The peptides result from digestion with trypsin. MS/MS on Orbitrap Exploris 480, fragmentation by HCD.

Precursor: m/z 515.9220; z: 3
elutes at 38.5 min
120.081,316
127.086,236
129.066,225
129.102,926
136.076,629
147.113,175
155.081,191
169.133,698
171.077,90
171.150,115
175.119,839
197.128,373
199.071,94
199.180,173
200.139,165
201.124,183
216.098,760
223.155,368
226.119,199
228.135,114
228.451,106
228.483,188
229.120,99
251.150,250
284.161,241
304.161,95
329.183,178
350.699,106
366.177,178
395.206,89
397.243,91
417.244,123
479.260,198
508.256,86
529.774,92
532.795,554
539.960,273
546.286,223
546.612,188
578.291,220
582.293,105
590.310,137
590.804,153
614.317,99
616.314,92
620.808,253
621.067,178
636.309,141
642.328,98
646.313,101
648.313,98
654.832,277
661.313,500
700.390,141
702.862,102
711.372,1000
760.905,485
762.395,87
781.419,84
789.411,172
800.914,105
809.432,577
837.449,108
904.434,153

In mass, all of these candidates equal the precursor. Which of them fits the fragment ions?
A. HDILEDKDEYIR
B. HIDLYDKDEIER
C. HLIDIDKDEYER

Option: B; peptide: HIDLYDKDEIER.

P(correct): 99%
Explained peaks: 175.119: y1; 136.076: imm Y; 661.313: y5; 223.155: a2; 251.150: b2; 546.286: y4; 479.260: b4; 366.177: b3; 789.411: y6; 904.434: y7; 590.804: y9(2+); 417.244: y3; 648.313: y10(2+); 642.328: b5; 304.161: y2; 395.206: y6(2+)